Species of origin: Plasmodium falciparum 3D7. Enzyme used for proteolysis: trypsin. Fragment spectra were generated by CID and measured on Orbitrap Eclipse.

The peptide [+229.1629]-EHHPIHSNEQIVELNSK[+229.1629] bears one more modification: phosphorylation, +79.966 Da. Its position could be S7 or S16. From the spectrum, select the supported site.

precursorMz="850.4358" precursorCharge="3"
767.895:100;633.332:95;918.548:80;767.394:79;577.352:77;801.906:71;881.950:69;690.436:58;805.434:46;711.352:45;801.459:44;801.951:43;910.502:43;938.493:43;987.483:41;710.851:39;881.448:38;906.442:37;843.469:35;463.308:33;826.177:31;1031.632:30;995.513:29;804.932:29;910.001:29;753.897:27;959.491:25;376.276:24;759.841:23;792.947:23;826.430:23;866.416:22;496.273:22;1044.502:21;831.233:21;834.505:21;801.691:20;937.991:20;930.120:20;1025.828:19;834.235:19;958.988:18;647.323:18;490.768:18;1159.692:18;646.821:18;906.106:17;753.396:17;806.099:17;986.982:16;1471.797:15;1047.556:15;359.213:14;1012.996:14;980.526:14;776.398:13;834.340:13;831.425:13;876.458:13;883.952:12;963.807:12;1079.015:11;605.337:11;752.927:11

The location is S7: [+229.1629]-EHHPIHS[+79.9663]NEQIVELNSK[+229.1629]. y3 at 577.352, y4 at 690.436 and y6 at 918.548 will fit S7 but will not fit S16.

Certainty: 0.99
Identified fragments: 359.21 (b1), 376.28 (y1), 463.31 (y2), 490.77 (b6++), 496.27 (b2), 577.35 (y3), 605.34 (a3), 633.33 (b3), 646.82 (b9-H3PO4++), 647.32 (b9-H3PO4++ isotope), 690.44 (y4), 710.85 (b10-H3PO4++), 711.35 (b10-H3PO4++ isotope), 759.84 (b10++), 767.39 (b11-H3PO4++), 767.90 (b11-H3PO4++ isotope), 804.93 (y12-H3PO4++), 805.43 (y12-H3PO4++ isotope), 843.47 (b5), 881.45 (b13-H3PO4++), 881.95 (b13-H3PO4++ isotope), 910.00 (y14-H3PO4++), 910.50 (y14-H3PO4++ isotope), 918.55 (y6), 937.99 (b14-H3PO4++), 938.49 (b14-H3PO4++ isotope), 958.99 (y14++), 959.49 (y14++ isotope), 980.53 (b6), 986.98 (b14++), 1031.63 (y7), 1159.69 (y8), 1471.80 (y11-H3PO4)